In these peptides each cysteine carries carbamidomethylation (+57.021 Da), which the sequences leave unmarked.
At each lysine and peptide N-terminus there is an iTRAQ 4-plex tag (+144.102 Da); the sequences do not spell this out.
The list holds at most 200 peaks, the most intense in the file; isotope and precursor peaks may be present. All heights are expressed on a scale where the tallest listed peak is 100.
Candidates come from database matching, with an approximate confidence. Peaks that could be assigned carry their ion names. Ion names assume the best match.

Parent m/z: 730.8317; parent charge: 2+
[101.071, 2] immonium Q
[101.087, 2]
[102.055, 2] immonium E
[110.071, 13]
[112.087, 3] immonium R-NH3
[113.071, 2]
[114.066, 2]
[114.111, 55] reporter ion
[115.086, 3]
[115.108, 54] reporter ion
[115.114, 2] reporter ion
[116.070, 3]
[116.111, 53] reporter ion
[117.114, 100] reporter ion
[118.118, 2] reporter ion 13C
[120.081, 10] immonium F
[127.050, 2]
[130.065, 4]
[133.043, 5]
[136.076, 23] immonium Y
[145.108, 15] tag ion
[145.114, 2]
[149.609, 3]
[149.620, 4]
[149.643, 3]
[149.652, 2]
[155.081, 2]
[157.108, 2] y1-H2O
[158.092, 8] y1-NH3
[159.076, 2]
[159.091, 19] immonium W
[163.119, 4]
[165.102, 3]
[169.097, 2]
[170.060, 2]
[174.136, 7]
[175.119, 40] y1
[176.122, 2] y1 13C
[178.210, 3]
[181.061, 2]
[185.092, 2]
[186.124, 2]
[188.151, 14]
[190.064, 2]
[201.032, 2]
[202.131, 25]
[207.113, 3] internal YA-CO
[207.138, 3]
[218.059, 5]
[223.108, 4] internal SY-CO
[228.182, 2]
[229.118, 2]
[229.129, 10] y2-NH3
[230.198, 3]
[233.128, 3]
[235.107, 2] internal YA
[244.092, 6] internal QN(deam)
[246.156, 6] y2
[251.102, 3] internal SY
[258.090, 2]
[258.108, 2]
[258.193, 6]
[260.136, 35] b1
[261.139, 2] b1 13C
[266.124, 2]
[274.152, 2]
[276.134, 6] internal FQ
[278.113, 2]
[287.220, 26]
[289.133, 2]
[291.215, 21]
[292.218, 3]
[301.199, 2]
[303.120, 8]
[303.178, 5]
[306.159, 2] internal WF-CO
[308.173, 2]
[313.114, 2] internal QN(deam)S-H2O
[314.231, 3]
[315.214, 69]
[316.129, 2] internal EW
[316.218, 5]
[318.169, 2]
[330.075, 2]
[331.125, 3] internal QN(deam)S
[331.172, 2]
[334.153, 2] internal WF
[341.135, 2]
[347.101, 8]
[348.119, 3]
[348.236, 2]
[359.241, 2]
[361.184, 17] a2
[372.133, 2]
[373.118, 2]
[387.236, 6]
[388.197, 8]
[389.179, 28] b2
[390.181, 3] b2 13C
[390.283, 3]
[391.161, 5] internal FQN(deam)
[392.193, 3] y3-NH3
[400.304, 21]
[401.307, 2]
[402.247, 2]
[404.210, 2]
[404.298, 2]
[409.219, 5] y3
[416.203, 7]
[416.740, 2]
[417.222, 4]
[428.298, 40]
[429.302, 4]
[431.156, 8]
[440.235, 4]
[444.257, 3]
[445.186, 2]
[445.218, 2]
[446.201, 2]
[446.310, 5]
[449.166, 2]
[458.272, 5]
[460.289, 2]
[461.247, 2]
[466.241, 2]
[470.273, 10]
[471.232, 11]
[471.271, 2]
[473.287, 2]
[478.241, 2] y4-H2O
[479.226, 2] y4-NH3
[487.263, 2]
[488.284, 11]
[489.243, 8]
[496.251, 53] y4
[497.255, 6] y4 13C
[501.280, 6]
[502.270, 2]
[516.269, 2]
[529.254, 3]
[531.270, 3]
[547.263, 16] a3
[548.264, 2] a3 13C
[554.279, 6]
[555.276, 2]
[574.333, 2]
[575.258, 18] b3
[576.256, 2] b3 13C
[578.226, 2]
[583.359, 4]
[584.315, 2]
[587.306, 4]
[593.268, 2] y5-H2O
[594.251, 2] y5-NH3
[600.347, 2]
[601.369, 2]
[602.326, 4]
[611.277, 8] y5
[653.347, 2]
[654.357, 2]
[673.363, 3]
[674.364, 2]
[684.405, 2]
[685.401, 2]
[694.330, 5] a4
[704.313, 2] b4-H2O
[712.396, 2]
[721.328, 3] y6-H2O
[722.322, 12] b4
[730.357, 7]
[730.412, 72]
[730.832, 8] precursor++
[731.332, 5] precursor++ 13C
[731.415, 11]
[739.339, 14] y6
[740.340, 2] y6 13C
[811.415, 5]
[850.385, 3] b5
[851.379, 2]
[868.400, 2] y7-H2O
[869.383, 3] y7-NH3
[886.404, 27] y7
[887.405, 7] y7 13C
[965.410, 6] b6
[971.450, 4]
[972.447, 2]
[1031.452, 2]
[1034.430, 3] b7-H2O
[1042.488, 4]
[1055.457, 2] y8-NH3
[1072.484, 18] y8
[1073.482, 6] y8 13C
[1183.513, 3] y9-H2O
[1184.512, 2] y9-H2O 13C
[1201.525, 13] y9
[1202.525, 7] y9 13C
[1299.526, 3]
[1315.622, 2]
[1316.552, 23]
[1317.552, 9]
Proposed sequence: DEWFQN(deam)SYAR
Chance of being right: 99%
Mods: deamidation on N6
Molecular formula: C63[13C]3H89N16[15N]O21
Monoisotopic mass: 1459.6490 Da
Cleavages seen: 9 of 9
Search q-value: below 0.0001
Protein's organism: Mus musculus

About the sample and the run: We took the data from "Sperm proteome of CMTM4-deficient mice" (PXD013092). The sample derives from Mus musculus. Recorded for this sample: material: sperm; itraq mix: Cmtm4 knockout and wild type. The digest was prepared with trypsin. MS used: Q Exactive.